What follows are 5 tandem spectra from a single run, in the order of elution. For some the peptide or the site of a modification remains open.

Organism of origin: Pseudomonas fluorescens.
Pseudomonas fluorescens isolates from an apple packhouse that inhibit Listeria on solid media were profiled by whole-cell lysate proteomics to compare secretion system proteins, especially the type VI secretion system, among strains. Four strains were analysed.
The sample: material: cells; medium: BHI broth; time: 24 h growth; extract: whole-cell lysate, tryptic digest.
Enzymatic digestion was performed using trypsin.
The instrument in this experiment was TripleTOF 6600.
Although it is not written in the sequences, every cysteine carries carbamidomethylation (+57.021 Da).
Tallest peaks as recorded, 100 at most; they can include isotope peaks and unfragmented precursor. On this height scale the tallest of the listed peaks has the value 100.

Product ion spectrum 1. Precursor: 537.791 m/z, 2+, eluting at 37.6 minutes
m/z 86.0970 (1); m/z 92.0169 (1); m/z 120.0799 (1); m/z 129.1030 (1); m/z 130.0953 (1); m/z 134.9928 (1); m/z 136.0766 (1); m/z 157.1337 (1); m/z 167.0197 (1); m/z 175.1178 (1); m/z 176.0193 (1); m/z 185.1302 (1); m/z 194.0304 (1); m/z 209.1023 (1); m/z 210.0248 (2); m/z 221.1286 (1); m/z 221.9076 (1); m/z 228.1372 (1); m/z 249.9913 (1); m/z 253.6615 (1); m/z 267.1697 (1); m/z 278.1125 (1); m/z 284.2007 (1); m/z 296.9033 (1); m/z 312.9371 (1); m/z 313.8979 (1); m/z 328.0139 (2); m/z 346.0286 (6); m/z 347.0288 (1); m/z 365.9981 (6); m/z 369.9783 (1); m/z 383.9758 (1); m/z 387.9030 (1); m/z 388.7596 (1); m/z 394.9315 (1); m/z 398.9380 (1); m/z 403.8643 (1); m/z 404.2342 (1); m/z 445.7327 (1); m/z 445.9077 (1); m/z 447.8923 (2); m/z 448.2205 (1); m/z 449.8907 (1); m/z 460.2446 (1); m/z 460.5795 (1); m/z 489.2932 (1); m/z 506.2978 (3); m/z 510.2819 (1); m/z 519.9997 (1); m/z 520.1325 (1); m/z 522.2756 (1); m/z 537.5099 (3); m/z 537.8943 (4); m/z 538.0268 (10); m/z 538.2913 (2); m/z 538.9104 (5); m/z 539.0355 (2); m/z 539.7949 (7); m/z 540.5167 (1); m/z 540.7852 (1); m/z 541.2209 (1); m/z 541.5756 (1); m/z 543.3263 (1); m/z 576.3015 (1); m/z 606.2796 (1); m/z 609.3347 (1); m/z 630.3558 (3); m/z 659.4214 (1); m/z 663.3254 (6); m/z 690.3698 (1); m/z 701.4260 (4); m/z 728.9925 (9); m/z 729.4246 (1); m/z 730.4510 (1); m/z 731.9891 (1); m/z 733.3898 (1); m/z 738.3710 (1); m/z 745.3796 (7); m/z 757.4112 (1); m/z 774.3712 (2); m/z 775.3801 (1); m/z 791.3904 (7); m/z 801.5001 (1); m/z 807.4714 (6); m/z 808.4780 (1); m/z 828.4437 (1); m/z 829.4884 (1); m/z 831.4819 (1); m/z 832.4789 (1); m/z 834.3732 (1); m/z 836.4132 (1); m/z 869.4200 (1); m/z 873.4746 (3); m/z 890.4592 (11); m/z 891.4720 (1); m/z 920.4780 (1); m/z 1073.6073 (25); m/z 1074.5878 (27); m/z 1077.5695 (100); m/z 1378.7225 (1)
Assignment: AIVQSNDLSK [90%]
Molecular formula: C45H79N13O17
Share of listed intensity explained: 11%
Ions assigned:
ion	m/z
y5	576.3015
y6	663.3254
y7	791.3904
y8	890.4592
y8++	445.7327
b2	185.1302
b3	284.2007
y1-H2O	129.1030
y7-NH3	774.3712
a2	157.1337
imm(L/I)	86.0970
y7-NH3 iso1	775.3801

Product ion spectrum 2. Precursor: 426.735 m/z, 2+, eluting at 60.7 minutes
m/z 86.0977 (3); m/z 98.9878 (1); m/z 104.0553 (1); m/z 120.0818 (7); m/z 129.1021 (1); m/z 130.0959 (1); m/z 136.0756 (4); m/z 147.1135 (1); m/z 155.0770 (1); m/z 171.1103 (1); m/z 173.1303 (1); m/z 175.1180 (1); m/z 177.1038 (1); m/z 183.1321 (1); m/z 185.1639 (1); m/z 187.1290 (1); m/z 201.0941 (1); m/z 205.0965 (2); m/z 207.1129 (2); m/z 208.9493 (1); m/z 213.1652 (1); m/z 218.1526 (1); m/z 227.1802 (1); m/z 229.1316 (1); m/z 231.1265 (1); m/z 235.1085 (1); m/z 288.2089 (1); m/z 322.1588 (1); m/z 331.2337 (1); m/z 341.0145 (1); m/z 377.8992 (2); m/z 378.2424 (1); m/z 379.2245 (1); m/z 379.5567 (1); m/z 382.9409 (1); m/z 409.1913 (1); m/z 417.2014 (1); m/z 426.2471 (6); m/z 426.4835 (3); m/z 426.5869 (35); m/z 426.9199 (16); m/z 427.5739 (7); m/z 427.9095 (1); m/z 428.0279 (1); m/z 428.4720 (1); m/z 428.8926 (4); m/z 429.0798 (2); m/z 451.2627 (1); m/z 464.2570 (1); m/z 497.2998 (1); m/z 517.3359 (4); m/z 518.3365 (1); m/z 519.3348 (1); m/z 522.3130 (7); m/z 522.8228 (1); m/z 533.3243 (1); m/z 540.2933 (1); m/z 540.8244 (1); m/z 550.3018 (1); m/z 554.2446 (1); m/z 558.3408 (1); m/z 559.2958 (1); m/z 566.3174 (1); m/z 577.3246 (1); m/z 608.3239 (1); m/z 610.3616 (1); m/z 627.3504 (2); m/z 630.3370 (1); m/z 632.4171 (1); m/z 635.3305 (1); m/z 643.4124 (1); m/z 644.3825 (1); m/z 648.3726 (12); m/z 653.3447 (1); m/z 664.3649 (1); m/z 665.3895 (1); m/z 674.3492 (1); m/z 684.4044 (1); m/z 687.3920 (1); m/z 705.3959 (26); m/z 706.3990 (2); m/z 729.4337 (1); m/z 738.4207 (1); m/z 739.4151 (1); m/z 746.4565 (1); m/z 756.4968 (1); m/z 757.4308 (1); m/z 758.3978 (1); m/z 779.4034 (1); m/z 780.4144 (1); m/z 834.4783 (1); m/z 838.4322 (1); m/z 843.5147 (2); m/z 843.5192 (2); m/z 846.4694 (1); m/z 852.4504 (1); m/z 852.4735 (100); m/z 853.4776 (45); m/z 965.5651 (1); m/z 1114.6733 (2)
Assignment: FGMSVLAK [85%]
Molecular formula: C39H65N9O10S
Share of listed intensity explained: 19%
Ions assigned:
ion	m/z
y1	147.1135
y2	218.1526
y3	331.2337
y5	517.3359
y6	648.3726
y7	705.3959
b2	205.0965
b6	635.3305
y1-H2O	129.1021
y7-H2O	687.3920
a2	177.1038
imm(L/I)	86.0977
imm(M)	104.0553
imm(F)	120.0818
y5 iso1	518.3365
y7 iso1	706.3990

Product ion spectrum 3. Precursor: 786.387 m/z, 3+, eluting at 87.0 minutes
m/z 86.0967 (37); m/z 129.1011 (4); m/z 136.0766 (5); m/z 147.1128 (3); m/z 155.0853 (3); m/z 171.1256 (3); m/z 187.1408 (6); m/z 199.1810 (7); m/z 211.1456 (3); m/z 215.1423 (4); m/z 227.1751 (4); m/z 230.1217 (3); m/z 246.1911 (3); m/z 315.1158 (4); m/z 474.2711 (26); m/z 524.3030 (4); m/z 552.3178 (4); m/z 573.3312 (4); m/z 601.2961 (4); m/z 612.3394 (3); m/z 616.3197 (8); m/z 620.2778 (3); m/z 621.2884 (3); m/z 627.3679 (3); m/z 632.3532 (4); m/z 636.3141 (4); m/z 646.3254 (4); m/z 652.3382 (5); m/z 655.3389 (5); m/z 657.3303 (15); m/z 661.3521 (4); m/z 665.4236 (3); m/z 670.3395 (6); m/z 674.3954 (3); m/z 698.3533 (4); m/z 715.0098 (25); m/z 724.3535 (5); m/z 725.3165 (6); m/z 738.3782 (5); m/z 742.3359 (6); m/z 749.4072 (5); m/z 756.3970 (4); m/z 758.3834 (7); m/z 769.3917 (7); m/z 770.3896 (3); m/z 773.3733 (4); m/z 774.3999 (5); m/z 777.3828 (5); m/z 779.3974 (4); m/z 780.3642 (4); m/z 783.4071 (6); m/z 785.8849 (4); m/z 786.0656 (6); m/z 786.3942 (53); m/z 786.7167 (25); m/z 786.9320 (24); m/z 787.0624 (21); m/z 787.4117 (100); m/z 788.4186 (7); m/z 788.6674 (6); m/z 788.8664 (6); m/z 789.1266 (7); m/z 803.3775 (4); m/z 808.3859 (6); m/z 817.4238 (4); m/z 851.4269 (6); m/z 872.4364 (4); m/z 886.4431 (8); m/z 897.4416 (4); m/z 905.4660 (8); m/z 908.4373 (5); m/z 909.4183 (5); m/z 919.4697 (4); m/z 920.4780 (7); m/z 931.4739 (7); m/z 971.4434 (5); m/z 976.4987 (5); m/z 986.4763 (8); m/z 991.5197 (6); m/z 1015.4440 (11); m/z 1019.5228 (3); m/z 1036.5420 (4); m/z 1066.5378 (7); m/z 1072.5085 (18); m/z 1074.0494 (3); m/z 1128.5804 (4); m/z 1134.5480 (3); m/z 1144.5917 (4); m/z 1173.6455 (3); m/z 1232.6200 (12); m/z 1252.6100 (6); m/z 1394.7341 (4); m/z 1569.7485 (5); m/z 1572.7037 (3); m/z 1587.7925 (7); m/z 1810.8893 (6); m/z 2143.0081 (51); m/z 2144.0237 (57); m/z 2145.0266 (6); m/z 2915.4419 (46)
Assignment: none found

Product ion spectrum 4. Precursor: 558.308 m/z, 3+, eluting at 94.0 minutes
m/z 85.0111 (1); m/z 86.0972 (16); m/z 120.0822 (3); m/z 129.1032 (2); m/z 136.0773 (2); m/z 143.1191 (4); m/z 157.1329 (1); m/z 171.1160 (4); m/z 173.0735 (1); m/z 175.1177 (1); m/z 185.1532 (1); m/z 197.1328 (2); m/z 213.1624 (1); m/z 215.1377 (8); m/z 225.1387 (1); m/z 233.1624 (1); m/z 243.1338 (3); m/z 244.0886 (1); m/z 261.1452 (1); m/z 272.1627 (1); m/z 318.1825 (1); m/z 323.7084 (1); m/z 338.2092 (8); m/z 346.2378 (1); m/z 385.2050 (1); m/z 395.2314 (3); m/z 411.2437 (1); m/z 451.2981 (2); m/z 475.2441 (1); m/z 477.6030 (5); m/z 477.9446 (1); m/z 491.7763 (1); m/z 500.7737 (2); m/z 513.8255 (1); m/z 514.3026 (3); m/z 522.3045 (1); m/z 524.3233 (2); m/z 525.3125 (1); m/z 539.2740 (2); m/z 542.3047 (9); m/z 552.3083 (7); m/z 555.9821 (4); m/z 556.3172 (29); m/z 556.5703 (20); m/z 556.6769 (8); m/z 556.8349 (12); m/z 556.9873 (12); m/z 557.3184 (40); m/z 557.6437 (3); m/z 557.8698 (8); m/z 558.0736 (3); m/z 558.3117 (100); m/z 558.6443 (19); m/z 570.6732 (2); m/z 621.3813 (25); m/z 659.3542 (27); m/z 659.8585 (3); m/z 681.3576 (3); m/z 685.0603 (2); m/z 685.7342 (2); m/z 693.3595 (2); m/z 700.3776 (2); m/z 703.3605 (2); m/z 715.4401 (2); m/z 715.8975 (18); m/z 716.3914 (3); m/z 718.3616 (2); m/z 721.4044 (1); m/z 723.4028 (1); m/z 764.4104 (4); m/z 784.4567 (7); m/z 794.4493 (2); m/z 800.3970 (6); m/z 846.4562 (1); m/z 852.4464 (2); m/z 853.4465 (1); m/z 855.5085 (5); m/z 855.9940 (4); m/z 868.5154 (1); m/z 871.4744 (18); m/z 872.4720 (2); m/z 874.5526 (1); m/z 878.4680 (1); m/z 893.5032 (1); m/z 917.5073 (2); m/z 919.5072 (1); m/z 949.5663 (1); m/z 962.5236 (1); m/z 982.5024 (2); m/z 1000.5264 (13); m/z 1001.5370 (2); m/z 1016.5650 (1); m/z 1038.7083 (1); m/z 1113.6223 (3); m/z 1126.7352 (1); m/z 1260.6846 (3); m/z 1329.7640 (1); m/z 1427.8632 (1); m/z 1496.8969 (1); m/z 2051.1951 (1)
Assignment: unidentified

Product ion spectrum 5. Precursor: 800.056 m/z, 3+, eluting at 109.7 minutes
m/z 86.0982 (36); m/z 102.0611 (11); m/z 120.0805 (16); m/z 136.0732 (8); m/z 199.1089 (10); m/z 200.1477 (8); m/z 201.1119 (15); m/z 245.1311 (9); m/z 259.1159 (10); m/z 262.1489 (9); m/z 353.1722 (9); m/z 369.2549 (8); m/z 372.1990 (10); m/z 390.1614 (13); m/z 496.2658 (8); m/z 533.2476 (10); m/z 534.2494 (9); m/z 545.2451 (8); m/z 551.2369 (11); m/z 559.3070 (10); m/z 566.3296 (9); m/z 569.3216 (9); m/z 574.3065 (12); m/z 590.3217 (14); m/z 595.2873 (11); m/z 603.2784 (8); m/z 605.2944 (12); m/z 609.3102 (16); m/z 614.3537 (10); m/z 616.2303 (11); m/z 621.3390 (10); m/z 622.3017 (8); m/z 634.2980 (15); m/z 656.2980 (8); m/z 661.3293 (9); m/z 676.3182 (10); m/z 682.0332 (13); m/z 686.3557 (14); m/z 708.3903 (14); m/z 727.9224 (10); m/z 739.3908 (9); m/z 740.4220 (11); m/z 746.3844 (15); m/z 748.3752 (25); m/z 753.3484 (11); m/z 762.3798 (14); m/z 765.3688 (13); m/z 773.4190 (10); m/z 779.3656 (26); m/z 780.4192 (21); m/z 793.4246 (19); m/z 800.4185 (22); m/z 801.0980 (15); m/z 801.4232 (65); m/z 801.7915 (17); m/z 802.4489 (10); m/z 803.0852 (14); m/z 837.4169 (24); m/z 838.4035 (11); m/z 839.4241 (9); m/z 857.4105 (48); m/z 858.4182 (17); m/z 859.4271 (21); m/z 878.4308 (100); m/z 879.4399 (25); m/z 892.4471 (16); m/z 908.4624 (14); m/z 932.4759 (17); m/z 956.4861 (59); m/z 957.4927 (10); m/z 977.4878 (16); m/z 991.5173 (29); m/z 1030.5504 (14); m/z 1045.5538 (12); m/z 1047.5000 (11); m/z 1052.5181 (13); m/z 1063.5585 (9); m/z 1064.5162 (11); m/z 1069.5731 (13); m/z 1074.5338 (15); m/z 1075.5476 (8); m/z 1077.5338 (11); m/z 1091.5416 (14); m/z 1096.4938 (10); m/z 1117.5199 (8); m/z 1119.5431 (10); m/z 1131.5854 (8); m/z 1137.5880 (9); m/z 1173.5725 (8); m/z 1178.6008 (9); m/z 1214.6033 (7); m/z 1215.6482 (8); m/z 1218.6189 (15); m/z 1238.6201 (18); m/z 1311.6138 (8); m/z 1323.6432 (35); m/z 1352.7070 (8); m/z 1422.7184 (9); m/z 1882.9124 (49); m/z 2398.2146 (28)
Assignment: ETANAMWGNAPSVLVGDFLYSR [60%]
Ions assigned:
ion	m/z
y2	262.1489
y7	857.4105
y8	956.4861
y9	1069.5731
y12	1352.7070
y9-NH3	1052.5181
y11-NH3	1238.6201
imm(L/I)	86.0982
imm(F)	120.0805
imm(Y)	136.0732
y7 iso1	858.4182
y8 iso1	957.4927